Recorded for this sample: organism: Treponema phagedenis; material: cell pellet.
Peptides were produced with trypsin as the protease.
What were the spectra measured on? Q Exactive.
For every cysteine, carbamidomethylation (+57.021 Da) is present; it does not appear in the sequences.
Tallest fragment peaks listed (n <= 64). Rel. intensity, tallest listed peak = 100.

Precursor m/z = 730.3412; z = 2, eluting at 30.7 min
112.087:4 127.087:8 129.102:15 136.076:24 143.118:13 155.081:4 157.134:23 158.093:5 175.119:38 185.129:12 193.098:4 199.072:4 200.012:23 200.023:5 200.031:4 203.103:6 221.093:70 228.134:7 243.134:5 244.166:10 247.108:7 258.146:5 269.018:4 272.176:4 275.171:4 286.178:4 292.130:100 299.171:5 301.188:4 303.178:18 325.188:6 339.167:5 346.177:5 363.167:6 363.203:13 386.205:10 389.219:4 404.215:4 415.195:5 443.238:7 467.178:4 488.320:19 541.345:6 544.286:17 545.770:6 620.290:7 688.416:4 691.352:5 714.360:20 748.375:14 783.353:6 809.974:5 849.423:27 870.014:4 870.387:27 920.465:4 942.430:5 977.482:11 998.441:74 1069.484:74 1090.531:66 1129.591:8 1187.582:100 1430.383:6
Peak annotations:
129.102: y(1)-H2O
136.076: immonium Y
193.098: a(2)
221.093: b(2)
228.134: int. GAV
258.146: y(2)-NH3
275.171: y(2)
292.130: b(3)
299.171: int. GAVA
386.205: y(3)-H2O
404.215: y(3)
467.178: int. SYTD
620.290: y(5)
783.353: y(6)
870.387: y(7)
998.441: y(9)
1069.484: y(10)
Rank 1: YGAVAGASYTDEQK
Estimated probability: 0.99
Formula: C63H94N16O24
Calculated monoisotopic mass: 1458.6627 Da
Bonds covered: 9 of 13
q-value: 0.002
Precursor neutral mass: 1458.668 Da
Peptide ends: one end was not made by the enzyme